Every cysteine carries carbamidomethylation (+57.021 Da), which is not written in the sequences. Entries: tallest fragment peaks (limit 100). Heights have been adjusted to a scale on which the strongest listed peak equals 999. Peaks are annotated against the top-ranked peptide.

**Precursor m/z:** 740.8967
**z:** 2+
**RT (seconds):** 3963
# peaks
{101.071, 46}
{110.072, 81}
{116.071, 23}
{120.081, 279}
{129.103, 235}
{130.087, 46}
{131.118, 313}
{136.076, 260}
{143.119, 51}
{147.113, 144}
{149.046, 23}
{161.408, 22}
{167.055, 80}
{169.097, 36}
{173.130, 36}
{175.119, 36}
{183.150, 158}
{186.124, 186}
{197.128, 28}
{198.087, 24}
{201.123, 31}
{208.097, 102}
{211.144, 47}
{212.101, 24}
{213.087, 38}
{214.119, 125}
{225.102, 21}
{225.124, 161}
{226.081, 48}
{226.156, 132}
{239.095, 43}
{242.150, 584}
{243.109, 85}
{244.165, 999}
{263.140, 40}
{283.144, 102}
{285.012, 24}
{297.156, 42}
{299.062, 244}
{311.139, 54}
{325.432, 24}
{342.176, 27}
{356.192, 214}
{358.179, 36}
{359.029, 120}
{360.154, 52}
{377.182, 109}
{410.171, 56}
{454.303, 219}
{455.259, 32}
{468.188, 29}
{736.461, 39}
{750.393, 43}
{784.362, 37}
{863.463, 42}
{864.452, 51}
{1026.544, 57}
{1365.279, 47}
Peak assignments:
y1: 147.113
y2: 244.165
y4: 454.303
y7: 863.463
b2: 242.150
b3: 356.192
b4: 455.259
y1-H2O: 129.103
y1-NH3: 130.087
y2-H2O: 226.156
b2-NH3: 225.124
int. PI-CO: 183.150
int. NV-CO: 186.124
int. PI: 211.144
int. DP: 213.087
int. NV: 214.119
int. QN: 243.109
int. VY: 263.140
int. YF-CO: 283.144
int. YF: 311.139
int. QNV: 342.176
int. FDP: 360.154
int. NVY: 377.182
int. FFD: 410.171
imm. Q: 101.071
imm. F: 120.081
imm. Y: 136.076
Match: LQNVYFFDPIPK (prob. 99%)
PTMs: none
Chemical formula: C73H105N15O18
Error: +1.8 ppm
Share of listed intensity explained: 71%
Bonds covered: 7 of 11
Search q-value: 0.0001
Observed mass: 1479.779 Da
Residues whose order the peaks leave open: L1-Q2, F6-D8, P9-I10

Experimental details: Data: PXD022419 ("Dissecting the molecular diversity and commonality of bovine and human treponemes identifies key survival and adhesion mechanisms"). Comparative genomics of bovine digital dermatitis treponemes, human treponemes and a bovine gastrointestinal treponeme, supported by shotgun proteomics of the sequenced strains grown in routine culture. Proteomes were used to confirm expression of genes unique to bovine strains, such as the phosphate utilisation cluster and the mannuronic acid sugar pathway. Sample conditions: material: cell pellet. The proteins underwent trypsin digestion. Run on Q Exactive.